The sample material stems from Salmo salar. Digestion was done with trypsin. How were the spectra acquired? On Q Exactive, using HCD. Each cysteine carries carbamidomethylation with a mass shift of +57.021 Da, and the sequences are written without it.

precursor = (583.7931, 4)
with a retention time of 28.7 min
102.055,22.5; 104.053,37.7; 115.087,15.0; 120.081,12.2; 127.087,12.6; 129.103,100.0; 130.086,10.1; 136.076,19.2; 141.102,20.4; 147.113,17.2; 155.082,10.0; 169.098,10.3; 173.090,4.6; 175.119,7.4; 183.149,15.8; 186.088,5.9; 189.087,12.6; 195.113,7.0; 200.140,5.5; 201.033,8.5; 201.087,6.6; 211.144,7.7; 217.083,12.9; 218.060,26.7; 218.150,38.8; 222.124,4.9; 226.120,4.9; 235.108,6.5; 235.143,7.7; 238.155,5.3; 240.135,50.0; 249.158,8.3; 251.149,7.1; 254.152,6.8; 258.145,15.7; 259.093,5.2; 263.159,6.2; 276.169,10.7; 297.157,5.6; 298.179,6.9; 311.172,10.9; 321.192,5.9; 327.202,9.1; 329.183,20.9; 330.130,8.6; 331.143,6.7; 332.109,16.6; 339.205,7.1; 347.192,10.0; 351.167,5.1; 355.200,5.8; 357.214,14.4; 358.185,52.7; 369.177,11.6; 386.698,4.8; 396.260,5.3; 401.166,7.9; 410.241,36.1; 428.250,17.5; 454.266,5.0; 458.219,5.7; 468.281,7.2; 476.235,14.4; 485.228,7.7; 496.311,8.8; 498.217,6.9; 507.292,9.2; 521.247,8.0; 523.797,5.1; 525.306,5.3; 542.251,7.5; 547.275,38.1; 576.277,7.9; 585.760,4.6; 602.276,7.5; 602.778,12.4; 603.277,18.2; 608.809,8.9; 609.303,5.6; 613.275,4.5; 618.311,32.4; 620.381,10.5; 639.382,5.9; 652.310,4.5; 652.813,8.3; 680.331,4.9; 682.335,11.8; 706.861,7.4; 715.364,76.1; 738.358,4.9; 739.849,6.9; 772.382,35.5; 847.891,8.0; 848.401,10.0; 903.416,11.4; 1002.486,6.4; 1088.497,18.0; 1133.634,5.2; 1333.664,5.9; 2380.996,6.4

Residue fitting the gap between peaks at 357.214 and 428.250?
The separation is 71.036, consistent with alanine (A) at residue mass 71.037.

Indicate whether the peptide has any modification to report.
None.

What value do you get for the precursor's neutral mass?
The calculation (m/z − 1.00728) × 4 returns 2331.143 Da.

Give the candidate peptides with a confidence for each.
EKVAPLSEDFKGQMGPAAEEAK
P(correct): 0.99

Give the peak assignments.
102.06	a1
104.05	imm(M)
120.08	imm(F)
127.09	int GP-CO
129.10	y1-H2O
130.09	y1-NH3
141.10	int AP-CO
147.11	y1
155.08	int GP
169.10	int AP
183.15	int PL-CO
186.09	int GQ
189.09	int SE-CO
200.14	y2-H2O
201.09	int AE
211.14	int PL
217.08	int SE
218.15	y2
226.12	int GPA
240.14	b2-H2O
254.15	b5-H2O(2+)
258.15	b2
259.09	int EE
263.16	b5(2+)
276.17	int FK
297.16	int GPAA
298.18	int PLS
329.18	y3-H2O
330.13	int AEE
332.11	int SED
339.21	b3-H2O
347.19	y3
357.21	b3
358.19	y7(2+)
369.18	int PAAE
386.70	y8(2+)
396.26	int KVAP
401.17	int AAEE
410.24	b4-H2O
428.25	b4
458.22	y4-H2O
476.24	y4
498.22	int PAAEE
507.29	b5-H2O
525.31	b5
547.28	y5
603.28	y17(3+)
608.81	y12(2+)
618.31	y6
620.38	b6-H2O
682.34	y13(2+)
706.86	b13-NH3(2+)
715.36	y7
739.85	y14(2+)
772.38	y8
847.89	y16(2+)
848.40	y16(2+) 13C
903.42	y9
1088.50	y11

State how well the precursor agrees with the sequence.
The calculated m/z comes out at 583.7927, for an error of +0.7 ppm.

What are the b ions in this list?
b2, b3, b4 and b5.

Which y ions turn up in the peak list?
y1, y2, y3, y4, y5, y6, y7, y8, y9, y11, y12, y13, y14, y16 and y17.

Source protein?
Apolipoprotein A-I isoform X1 (LOC100136573, A0A1S3NQ06), residues 225 to 246 (not unique: other genes encoding it, 1).